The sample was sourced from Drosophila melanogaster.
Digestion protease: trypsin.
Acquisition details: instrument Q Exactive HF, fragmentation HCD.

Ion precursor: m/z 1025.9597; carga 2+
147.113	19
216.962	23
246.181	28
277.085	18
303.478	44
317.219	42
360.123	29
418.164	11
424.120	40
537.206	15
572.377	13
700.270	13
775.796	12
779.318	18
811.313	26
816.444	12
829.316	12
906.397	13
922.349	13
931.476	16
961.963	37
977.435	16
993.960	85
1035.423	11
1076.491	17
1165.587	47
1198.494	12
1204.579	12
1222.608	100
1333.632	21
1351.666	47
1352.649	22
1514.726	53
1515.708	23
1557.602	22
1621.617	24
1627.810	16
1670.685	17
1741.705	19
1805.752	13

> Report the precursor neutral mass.
Mass (neutral) 2049.905 Da, computed as (m/z − 1.00728) × 2.

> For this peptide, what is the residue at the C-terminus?
K = lysine.

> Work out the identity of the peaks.
* 147.11 = y1
* 246.18 = y2
* 317.22 = y3
* 572.38 = y6
* 816.44 = y8
* 931.48 = y9
* 1165.59 = y11
* 1222.61 = y12
* 1351.67 = y13
* 1514.73 = y14
* 1627.81 = y15
* 277.09 = b2
* 424.12 = b3
* 537.21 = b4
* 700.27 = b5
* 829.32 = b6
* 775.80 = b13^2
* 1621.62 = b14
* 811.31 = b14^2
* 1805.75 = b16
* 1333.63 = y13-H2O
* 360.12 = b3-CH4SO
* 993.96 = precursor-CH4SO^2

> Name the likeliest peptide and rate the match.
M(ox)EM(ox)LYEGPHDDEAAIAVK (almost certain, 99%)

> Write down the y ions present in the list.
y1, y2, y3, y6, y8, y9, y11, y12, y13, y14 and y15.

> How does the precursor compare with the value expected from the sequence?
+1.2 ppm, based on a calculated m/z of 1025.9584.

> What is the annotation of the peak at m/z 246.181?
m/z 246.181 is identified as y2, representing the last 2 residues (VK), charge 1+.